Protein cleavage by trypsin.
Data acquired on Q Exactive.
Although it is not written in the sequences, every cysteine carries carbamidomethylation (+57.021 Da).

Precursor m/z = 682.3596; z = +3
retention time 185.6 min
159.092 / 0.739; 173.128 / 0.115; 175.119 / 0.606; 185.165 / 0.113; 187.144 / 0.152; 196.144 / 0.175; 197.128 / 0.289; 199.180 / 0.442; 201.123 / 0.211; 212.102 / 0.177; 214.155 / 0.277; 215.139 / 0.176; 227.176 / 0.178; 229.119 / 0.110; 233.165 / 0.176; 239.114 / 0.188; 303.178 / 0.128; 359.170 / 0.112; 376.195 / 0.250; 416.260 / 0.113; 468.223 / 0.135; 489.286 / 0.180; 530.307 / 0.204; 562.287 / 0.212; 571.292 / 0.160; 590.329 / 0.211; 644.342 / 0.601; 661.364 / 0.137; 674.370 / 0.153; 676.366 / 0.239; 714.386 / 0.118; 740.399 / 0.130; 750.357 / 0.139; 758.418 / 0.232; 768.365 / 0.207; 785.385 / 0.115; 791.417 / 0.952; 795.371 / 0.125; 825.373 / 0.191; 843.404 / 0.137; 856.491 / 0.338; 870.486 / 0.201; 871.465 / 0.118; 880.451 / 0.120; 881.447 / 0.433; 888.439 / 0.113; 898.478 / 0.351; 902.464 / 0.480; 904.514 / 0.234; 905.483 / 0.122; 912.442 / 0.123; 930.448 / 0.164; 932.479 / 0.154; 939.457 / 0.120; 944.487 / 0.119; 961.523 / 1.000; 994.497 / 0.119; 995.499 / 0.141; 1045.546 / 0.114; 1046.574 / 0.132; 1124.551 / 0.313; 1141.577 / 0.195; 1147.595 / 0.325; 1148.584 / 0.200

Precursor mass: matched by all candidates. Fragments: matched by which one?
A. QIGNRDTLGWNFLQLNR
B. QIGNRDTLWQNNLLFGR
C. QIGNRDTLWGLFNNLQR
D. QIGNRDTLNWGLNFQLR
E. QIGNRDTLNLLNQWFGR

Best fit: C
b and y ions matched to peaks: 9 for A, 6 for B, 14 for C, 6 for D and 5 for E.

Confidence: high, 99%
Explained peaks:
y1 175.12
y2 303.18
y3 416.26
y4 530.31
y5 644.34
y6 791.42
y7 904.51
y8 961.52
y9 1147.60
y15^2 902.46
b7 785.39
b8 898.48
b10 1141.58
b10^2 571.29
y8-NH3 944.49
b7-NH3 768.37
b8-H2O 880.45
b8-NH3 881.45
b10-NH3 1124.55
b10-H2O^2 562.29
a2 214.16
a8 870.49
precursor-H2O^3 676.37
internal TL-CO 187.14
internal TL-H2O 197.13
internal TL 215.14
imm. W 159.09